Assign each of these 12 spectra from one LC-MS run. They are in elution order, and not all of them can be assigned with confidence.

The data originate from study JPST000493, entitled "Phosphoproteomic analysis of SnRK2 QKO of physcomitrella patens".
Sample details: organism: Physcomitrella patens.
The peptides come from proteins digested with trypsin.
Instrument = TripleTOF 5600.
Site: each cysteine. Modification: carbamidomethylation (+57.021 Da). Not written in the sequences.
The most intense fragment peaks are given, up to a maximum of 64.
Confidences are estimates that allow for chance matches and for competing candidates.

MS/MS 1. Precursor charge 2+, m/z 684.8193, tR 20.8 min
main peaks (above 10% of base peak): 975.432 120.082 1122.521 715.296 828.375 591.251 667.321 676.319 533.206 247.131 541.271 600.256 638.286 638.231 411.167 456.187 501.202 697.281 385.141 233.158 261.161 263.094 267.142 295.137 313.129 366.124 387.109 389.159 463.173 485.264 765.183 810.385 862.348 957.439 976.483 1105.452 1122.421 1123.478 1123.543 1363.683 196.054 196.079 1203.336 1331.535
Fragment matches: 247.131 y_2 +ID | 541.271 y_4 +FF | 501.202 b_5 | 715.296 b_7 +DV | 828.375 b_8 +L | 1122.521 b_10 +FF | 697.281 b_7-H2O | 957.439 b_9-H2O | 676.319 precursor-NH3(2+) | 261.161 int(LF) | 120.082 Imm-F
Putative peptide: DAEGQDVLFFID
Probability: 0.85
Modifications: none | Stretches of unproven order: D1-Q5, D6-V7, I11-D12

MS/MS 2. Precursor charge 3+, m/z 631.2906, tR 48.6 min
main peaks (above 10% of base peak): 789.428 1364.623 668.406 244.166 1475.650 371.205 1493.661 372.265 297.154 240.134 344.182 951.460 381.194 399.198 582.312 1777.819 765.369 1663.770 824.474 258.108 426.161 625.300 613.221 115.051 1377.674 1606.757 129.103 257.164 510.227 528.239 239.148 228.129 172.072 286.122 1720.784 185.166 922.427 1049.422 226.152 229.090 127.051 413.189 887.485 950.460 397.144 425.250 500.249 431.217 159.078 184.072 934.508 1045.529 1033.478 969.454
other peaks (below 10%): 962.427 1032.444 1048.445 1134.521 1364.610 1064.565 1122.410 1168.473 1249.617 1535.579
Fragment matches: 244.166 y_2 +PK | 372.265 y_3 +K | 668.406 y_6 +PAQ | 922.427 y_8 +SS(ph) | 1364.623 y_12 | 1493.661 y_13 +E | 1606.757 y_14 +L | 1663.770 y_15 +G | 1720.784 y_16 +G | 1777.819 y_17 +G | 115.051 b_2 +GG | 172.072 b_3 +G | 229.090 b_4 +G | 399.198 b_6 +GL | 528.239 b_7 +E | 129.103 y_1-H2O | 824.474 y_8-H3PO4 | 1033.478 y_9-NH3 | 1475.650 y_13-H2O | 381.194 b_6-H2O | 510.227 b_7-H2O | 371.205 a_6 | 500.249 a_7 | 258.108 int(EQ) | 297.154 int(PAQ) | 425.250 int(PAQK)
Putative peptide: GGGGGLEGEQQSS(ph)PAQKPK
Probability: 0.95
Modifications: phosphorylation on S13 | Stretches of unproven order: G8-Q11, S12-S13, P14-Q16, P18-K19

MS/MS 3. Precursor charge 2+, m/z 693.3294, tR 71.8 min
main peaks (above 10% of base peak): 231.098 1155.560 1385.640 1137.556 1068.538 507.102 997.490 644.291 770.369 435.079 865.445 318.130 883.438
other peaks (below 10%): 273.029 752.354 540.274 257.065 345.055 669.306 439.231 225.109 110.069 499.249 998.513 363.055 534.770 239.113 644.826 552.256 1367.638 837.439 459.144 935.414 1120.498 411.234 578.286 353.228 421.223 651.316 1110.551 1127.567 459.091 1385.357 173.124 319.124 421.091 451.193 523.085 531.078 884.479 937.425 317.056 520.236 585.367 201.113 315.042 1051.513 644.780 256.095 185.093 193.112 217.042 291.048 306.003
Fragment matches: 231.098 y_2 +PD | 318.130 y_3 +S | 439.231 b_4 | 540.274 b_5 +T | 770.369 b_7 +ET | 883.438 b_8 +L | 997.490 b_9 +N | 499.249 b_9(2+) | 1068.538 b_10 +A | 534.770 b_10(2+) | 1155.560 b_11 +S | 578.286 b_11(2+) | 421.223 b_4-H2O | 651.316 b_6-H2O | 752.354 b_7-H2O | 865.445 b_8-H2O | 1051.513 b_10-NH3 | 1137.556 b_11-H2O | 411.234 a_4 | 1127.567 a_11 | 185.093 int(SP) | 239.113 int(TH) | 110.069 Imm-H
Putative peptide: TVTHTETLNASPD
Probability: 0.99
Modifications: none | Stretches of unproven order: T1-H4, E6-T7, P12-D13

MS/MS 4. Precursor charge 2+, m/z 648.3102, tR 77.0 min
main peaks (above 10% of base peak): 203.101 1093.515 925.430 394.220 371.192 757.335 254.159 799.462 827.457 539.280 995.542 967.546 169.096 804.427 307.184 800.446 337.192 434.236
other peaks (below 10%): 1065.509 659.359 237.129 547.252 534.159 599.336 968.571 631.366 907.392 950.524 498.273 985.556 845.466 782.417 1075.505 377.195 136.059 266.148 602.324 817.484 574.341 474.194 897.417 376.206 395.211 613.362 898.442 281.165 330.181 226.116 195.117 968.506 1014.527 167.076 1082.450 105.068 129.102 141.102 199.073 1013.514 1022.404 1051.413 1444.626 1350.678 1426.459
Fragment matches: 203.101 y_2 +PS | 371.192 y_4 +PA | 539.280 y_6 +PA | 804.427 y_9 +PPA | 254.159 b_2 +RP | 757.335 b_7 | 925.430 b_9 +PA | 1093.515 b_11 +PA | 307.184 b_3-H2O | 394.220 b_4-H3PO4 | 659.359 b_7-H3PO4 | 330.181 b_7-H3PO4(2+) | 827.457 b_9-H3PO4 | 995.542 b_11-H3PO4 | 1075.505 b_11-H2O | 498.273 b_11-H3PO4(2+) | 141.102 int(PA-CO) | 169.096 int(PA) | 266.148 int(PPA) | 434.236 int(PPAPA)
Putative peptide: RPAS(ph)PPAPAPAPS
Probability: 0.80

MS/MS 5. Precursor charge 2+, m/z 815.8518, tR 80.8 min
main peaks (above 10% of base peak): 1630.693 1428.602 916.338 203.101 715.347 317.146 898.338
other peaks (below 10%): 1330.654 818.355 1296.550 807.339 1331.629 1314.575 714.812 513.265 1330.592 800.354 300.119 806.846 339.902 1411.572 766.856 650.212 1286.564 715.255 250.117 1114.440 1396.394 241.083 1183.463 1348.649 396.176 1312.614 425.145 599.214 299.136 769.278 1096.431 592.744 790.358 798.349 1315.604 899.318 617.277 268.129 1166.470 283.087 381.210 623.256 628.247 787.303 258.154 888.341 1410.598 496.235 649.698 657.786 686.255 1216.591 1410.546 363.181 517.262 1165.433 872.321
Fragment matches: 203.101 y_2 +PS | 317.146 y_3 +N | 517.262 y_5 +SL | 258.154 b_2 +TR | 686.255 b_6 | 787.303 b_7 +T | 916.338 b_8 +E | 1114.440 b_10 +PT | 1314.575 b_12 +SL | 657.786 b_12(2+) | 1428.602 b_13 +N | 714.812 b_13(2+) | 299.136 y_3-H2O | 300.119 y_3-NH3 | 769.278 b_7-H2O | 818.355 b_8-H3PO4 | 898.338 b_8-H2O | 899.318 b_8-NH3 | 1096.431 b_10-H2O | 1183.463 b_11-H2O | 1216.591 b_12-H3PO4 | 1296.550 b_12-H2O | 1410.598 b_13-H2O | 1411.572 b_13-NH3 | 888.341 a_8 | 1286.564 a_12 | 766.856 precursor-H3PO4(2+) | 806.846 precursor-H2O(2+) | 807.339 precursor-NH3(2+) | 1630.693 precursor | 513.265 int(PTSLN)
Putative peptide: TRSSSS(ph)TEPTSLNPS
Probability: 0.30
Not ruled out: TRS(ph)SSSTEPTSLNPS (0.30); TRSS(ph)SSTEPTSLNPS (0.20); TRSSS(ph)STEPTSLNPS (0.15)

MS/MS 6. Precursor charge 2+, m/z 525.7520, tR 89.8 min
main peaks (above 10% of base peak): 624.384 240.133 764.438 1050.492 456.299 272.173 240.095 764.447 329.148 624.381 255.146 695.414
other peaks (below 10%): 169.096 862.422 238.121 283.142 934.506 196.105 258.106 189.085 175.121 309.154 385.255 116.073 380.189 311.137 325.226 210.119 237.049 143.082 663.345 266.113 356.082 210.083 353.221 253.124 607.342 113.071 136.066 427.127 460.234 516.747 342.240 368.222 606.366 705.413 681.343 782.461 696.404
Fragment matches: 175.121 y_1 +R | 272.173 y_2 +P | 385.255 y_3 +L | 456.299 y_4 +A | 624.384 y_6 +PA | 695.414 y_7 +A | 862.422 y_8 +S(ph) | 189.085 b_2 +ST | 356.082 b_3 +S(ph) | 427.127 b_4 +A | 255.146 y_2-NH3 | 368.222 y_3-NH3 | 764.438 y_8-H3PO4 | 258.106 b_3-H3PO4 | 329.148 b_4-H3PO4 | 681.343 b_8-H3PO4 | 516.747 precursor-H2O(2+) | 143.082 int(AA) | 169.096 int(AP) | 240.133 int(APA) | 353.221 int(PAAL)
Putative peptide: STS(ph)APAALPR
Probability: 0.98
Modifications: phosphorylation on S3 | Stretches of unproven order: S1-T2, P5-A6

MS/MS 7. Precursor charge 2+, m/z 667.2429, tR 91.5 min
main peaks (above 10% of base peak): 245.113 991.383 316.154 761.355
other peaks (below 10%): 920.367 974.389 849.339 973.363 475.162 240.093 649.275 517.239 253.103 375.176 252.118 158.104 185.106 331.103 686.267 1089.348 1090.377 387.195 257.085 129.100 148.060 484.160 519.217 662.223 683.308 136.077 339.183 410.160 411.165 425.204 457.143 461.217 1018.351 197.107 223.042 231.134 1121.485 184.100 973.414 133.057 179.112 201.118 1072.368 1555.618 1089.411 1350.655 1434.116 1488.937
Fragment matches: 148.060 y_1 +E | 245.113 y_2 +P | 316.154 y_3 +A | 387.195 y_4 +A | 761.355 y_7 +PNY | 1018.351 b_9 | 331.103 b_3-H2O | 475.162 b_5-H3PO4 | 686.267 b_7-H3PO4 | 849.339 b_8-H3PO4 | 920.367 b_9-H3PO4 | 991.383 b_10-H3PO4 | 1072.368 b_10-NH3 | 136.077 Imm-Y
Putative peptide: TSCGS(ph)PNYAAPE
Probability: 0.75
Not ruled out: TS(ph)CGSPNYAAPE (0.10)

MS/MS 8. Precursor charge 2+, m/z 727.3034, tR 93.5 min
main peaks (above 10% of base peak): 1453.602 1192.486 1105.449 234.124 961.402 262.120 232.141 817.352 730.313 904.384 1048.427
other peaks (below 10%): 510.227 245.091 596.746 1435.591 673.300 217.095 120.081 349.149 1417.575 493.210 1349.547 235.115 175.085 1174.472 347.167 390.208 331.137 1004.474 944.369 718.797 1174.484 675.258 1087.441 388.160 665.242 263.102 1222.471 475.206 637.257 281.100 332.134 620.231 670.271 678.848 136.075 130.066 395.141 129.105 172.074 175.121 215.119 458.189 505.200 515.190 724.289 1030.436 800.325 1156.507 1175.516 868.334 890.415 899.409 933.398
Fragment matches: 175.121 y_1 +R | 232.141 y_2 +G | 347.167 y_3 +D | 510.227 y_4 +Y | 673.300 y_5 +Y | 730.313 y_6 +G | 817.352 y_7 +S | 904.384 y_8 +S | 961.402 y_9 +G | 1048.427 y_10 +S | 1105.449 y_11 +G | 1192.486 y_12 +S | 596.746 y_12(2+) | 670.271 y_13(2+) +F | 262.120 b_2 +NF | 349.149 b_3 +S | 493.210 b_5 +GS | 637.257 b_7 +GS | 724.289 b_8 +S | 944.369 b_10 +GY | 1222.471 b_12 +YD | 800.325 y_7-NH3 | 1030.436 y_10-H2O | 1087.441 y_11-H2O | 1174.472 y_12-H2O | 245.091 b_2-NH3 | 331.137 b_3-H2O | 388.160 b_4-H2O | 620.231 b_7-NH3 | 234.124 a_2 | 718.797 precursor-NH3(2+) | 1453.602 precursor | 120.081 Imm-F | 136.075 Imm-Y
Putative peptide: NFSGSGSSGYYDGR
Probability: 0.99
Modifications: none | Stretches of unproven order: none

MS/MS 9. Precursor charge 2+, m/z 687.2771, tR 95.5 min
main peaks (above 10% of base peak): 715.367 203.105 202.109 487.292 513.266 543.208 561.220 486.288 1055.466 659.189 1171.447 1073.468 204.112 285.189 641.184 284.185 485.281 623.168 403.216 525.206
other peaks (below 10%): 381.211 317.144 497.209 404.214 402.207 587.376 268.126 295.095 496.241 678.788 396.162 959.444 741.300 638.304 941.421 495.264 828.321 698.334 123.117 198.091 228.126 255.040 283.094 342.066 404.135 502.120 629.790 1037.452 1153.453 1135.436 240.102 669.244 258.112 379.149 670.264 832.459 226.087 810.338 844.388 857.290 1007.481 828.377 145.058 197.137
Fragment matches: 203.105 y_2 +PS | 317.144 y_3 +N | 715.367 y_7 | 844.388 y_8 +E | 255.040 b_2 +S(ph)S | 342.066 b_3 +S | 659.189 b_6 +STE | 857.290 b_8 +PT | 1171.447 b_11 +SLN | 698.334 y_7-NH3 | 561.220 b_6-H3PO4 | 641.184 b_6-H2O | 959.444 b_10-H3PO4 | 1073.468 b_11-H3PO4 | 1153.453 b_11-H2O | 513.266 int(PTSLN)
Putative peptide: S(ph)SSSTEPTSLNPS
Probability: 0.35
Not ruled out: SS(ph)SSTEPTSLNPS (0.25); SSS(ph)STEPTSLNPS (0.25); SSSS(ph)TEPTSLNPS (0.10)

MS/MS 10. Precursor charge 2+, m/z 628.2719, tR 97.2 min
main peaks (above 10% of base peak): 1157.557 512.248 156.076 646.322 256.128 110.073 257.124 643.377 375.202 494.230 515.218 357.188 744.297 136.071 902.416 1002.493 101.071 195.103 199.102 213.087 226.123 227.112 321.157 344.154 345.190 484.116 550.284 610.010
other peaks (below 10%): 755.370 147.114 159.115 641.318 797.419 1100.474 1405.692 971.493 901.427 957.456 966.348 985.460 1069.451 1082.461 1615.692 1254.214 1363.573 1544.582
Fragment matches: 156.076 y_1 +H | 257.124 y_2 +T | 344.154 y_3 +S | 512.248 y_5 +PA | 755.370 y_7 +KD | 1069.451 y_9 +S(ph)F | 744.297 b_6 | 1100.474 b_10 | 494.230 y_5-H2O | 256.128 b_3-H3PO4 | 646.322 b_6-H3PO4 | 901.427 b_9-H3PO4 | 1002.493 b_10-H3PO4 | 1082.461 b_10-H2O | 159.115 a_2 | 213.087 int(DP) | 110.073 Imm-H
Putative peptide: SVS(ph)FKDPASTH
Probability: 0.70
Not ruled out: S(ph)VSFKDPASTH (0.30)

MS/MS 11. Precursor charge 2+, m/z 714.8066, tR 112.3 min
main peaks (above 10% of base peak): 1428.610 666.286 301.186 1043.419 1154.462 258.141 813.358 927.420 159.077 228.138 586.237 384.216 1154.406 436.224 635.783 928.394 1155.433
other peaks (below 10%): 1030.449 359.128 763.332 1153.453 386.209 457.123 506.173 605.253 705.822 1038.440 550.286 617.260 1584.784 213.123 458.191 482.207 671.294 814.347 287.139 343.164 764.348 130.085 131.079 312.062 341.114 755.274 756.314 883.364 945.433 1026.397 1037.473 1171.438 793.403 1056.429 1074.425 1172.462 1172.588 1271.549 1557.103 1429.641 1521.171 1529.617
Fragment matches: 301.186 y_3 +PGK | 482.207 y_4 +T(ph) | 666.286 y_6 +PS | 813.358 y_7 +F | 928.394 y_8 +D | 1043.419 y_9 +D | 586.237 y_10(2+) +Q | 635.783 y_11(2+) +V | 671.294 y_12(2+) +A | 159.077 b_2 +SA | 258.141 b_3 +V | 386.209 b_4 +Q | 763.332 b_7 +DDF | 130.085 y_1-NH3 | 945.433 y_9-H3PO4 | 1026.397 y_9-NH3 | 1153.453 y_10-H2O | 1154.462 y_10-NH3 | 1172.588 y_11-H3PO4 | 1030.449 b_10-H3PO4 | 1428.610 precursor | 343.164 int(VQD) | 458.191 int(VQDD)
Putative peptide: SAVQDDFPST(ph)PGK
Probability: 0.90
Not ruled out: SAVQDDFPS(ph)TPGK (0.05)
Modifications: phosphorylation on T10 | Stretches of unproven order: P8-S9, P11-K13

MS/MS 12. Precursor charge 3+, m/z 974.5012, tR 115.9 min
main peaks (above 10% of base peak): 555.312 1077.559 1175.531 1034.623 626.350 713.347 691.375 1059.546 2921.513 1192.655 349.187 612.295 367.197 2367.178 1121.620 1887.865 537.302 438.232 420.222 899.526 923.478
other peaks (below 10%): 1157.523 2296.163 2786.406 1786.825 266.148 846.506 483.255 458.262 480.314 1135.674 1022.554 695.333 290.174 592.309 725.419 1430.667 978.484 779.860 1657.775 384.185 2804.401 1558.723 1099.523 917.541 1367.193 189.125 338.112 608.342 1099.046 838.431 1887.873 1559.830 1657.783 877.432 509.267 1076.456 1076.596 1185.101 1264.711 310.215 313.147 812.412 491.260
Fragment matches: 189.125 y_2 +AV | 290.174 y_3 +T | 458.262 y_5 +PA | 555.312 y_6 +P | 626.350 y_7 +A | 725.419 y_8 +V | 1034.623 y_11 +PIV | 1135.674 y_12 +T | 1264.711 y_13 +E | 338.112 b_3 +VAS(ph) | 1076.456 b_11 | 1175.531 b_12 +V | 1430.667 b_15 +PSA | 1558.723 b_17 +GA | 1657.783 b_18 +V | 1786.825 b_19 +E | 1887.873 b_20 +T | 2296.163 b_24 | 2367.178 b_25 +A | 2804.401 b_30 | 537.302 y_6-H2O | 608.342 y_7-H2O | 592.309 b_7-H3PO4 | 691.375 b_8-H3PO4 | 877.432 b_10-H3PO4 | 978.484 b_11-H3PO4 | 1077.559 b_12-H3PO4 | 1157.523 b_12-H2O | 1559.830 b_18-H3PO4 | 2786.406 b_30-H2O | 266.148 int(APP) | 310.215 int(PIV) | 367.197 int(PPAT) | 384.185 int(PSAGA) | 438.232 int(PPATA) | 483.255 int(PSAGAV)
Putative peptide: VAS(ph)PPTGVGETVPSAGAVETPIVVAPPATAV
Probability: 0.90
Not ruled out: VASPPT(ph)GVGETVPSAGAVETPIVVAPPATAV (0.05)
Modifications: phosphorylation on S3 | Stretches of unproven order: V1-S3, P4-T11, P13-A15, G16-A17, P21-V23, P27-A28